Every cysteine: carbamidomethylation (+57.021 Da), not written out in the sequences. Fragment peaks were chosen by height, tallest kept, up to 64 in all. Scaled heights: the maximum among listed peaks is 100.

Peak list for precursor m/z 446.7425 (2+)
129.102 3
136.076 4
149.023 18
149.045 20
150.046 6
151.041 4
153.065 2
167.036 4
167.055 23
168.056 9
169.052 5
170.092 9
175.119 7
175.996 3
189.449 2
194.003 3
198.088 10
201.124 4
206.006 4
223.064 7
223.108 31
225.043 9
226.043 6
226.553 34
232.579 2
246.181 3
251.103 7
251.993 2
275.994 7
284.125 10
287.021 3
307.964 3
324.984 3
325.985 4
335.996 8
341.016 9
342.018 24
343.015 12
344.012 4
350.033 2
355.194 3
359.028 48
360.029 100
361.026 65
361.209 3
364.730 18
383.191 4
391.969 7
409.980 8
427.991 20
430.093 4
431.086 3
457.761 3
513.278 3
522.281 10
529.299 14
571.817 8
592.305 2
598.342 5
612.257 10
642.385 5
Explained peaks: 246.181 is y(2) | 361.209 is y(3) | 529.299 is y(5) | 642.385 is y(6) | 251.103 is b(2) | 129.102 is y(1)-H2O | 223.108 is a(2) | 136.076 is imm(Y)
Candidate sequences: {"SYLPADVK": "probable"}
PTMs: none
Calculated monoisotopic mass: 891.4702 Da
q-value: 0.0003
Source protein: Bifunctional protein GlmU (glmU, H9UBV2)
Position in protein: 57-64
Organism: Fervidobacterium pennivorans

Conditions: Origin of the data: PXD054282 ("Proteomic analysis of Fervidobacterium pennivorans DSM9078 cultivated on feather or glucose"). Sample source (organism): Fervidobacterium pennivorans DSM 9078. Sample conditions: strain: DSM 9078; genome: CP003260. Cleaved with trypsin. Analysis was carried out on Orbitrap Exploris 480.